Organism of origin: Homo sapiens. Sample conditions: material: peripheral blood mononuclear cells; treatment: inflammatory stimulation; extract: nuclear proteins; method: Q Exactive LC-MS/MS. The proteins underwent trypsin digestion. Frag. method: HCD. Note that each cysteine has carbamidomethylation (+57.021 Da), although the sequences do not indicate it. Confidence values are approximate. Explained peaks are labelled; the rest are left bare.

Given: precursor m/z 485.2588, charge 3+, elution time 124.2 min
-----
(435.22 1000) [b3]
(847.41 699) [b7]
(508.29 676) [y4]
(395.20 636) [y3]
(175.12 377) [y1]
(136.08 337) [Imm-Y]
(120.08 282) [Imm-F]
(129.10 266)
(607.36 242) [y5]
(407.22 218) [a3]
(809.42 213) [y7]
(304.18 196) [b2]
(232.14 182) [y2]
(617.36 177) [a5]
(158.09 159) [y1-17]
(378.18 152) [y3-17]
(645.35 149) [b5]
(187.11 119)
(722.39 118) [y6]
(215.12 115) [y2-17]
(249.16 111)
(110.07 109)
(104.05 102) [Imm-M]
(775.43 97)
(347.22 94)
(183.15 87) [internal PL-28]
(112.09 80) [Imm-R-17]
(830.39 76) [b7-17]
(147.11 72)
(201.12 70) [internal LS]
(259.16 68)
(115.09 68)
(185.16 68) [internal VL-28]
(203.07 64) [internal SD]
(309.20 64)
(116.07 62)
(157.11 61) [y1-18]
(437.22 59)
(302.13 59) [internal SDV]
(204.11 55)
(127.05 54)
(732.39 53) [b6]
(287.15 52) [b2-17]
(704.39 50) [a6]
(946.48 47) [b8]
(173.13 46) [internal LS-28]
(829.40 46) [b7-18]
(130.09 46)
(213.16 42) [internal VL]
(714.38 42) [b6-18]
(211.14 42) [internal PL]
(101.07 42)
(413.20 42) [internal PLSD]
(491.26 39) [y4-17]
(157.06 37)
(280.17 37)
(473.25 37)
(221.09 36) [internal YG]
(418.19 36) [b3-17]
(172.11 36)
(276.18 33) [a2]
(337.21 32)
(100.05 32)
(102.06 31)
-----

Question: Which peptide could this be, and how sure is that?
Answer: RFMPLSDVLYGR
Assignment confidence: 0.99